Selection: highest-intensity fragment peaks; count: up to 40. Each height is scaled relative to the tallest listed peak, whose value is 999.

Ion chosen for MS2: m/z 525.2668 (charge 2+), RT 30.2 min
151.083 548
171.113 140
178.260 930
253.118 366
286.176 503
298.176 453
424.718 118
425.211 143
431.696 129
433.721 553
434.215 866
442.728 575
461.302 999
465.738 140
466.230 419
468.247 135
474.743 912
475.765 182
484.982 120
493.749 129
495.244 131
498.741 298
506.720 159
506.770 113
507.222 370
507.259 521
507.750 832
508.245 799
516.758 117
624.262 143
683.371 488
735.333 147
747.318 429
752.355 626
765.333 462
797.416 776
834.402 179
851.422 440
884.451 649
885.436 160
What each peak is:
253.118 y2+
624.262 y5+
752.355 y6+
851.422 y7+
474.743 y8++
298.176 b3+
683.371 b6+
797.416 b7+
884.451 b8+
442.728 b8++
735.333 y6-NH3+
834.402 y7-NH3+
465.738 y8-H2O++
466.230 y8-NH3++
433.721 b8-H2O++
434.215 b8-NH3++
171.113 a2+
516.758 precursor-NH3++
Matches:
1) TPVKQENSF, near certain, 99%
Calculated mass: 1048.5189 Da | Precursor mass error: +0.1 ppm | Matched intensity: 49% | Bonds covered: 7 of 8 | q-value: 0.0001 | From protein: Myocardin-related transcription factor A (MRTFA, Q969V6) | Measured neutral mass: 1048.519 Da

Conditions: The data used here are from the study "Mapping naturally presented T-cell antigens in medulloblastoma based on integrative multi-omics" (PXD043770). The biological material was derived from Homo sapiens. Conditions of this sample: material: brain tumor tissue; clinical group: medulloblastoma; extract: HLA class I immunoprecipitation (W6/32). The samples were not digested with a protease. Which instrument and fragmentation? Orbitrap Fusion Lumos and CID.